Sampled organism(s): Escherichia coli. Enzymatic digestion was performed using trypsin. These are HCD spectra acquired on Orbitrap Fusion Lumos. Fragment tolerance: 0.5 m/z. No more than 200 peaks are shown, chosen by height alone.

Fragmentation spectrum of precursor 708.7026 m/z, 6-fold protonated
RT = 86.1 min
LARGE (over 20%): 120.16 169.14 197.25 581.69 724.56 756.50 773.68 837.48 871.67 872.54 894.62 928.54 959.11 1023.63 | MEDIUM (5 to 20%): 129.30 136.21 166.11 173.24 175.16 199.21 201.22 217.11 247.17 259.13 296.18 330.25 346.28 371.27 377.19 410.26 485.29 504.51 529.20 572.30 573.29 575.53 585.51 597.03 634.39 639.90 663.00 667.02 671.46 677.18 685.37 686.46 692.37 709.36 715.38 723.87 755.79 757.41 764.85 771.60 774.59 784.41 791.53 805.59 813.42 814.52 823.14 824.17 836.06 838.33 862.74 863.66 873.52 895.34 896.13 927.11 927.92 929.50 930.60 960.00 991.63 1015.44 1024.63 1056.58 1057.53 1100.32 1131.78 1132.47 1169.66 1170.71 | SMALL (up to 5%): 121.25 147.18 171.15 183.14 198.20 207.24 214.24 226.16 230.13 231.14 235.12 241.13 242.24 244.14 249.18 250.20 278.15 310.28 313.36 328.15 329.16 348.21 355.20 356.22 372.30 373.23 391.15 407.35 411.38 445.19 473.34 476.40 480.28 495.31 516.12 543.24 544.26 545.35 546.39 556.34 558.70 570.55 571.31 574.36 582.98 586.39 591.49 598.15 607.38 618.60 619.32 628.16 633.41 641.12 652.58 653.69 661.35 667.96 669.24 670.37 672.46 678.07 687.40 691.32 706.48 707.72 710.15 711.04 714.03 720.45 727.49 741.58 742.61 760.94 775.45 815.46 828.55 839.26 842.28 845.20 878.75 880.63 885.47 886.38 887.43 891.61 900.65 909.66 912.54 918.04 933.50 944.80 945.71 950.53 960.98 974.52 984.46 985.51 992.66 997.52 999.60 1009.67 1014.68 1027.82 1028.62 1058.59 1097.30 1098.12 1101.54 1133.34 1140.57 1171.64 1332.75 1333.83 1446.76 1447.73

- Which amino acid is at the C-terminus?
  R = arginine.

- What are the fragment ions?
  120.16 (imm. F), 136.21 (imm. Y), 175.16 (y1), 247.17 (b2), 371.27 (y3), 485.29 (y4), 572.30 (y5), 685.37 (y6), 723.87 (y12²⁺), 755.79 (b14²⁺), 773.68 (y13²⁺), 784.41 (b7), 813.42 (y7), 823.14 (y14²⁺), 837.48 (b15²⁺), 871.67 (y15²⁺), 894.62 (b16²⁺), 928.54 (y8), 929.50 (y8 isotope), 959.11 (b17²⁺), 997.52 (b9), 1023.63 (b18²⁺), 1056.58 (y9), 1169.66 (y10), 1170.71 (y10 isotope), 1332.75 (y11), 1333.83 (y11 isotope), 1446.76 (y12), 1447.73 (y12 isotope)

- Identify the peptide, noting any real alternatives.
  VM[Oxidation]VTSHLGRPTEGEYNEEFSLLPVVNYLKDKLSNPVR
Assignment confidence: 99%
Other possibilities: n/a

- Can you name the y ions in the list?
  y1, y3, y4, y5, y6, y7, y8, y9, y10, y11, y12, y13, y14 and y15.

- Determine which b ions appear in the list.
  b2, b7, b9, b14, b15, b16, b17 and b18.

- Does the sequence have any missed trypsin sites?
  2 altogether: after K29 and K31.

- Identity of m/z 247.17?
  m/z 247.17 corresponds to b2, i.e. the first 2 residues (VM), charge 1+.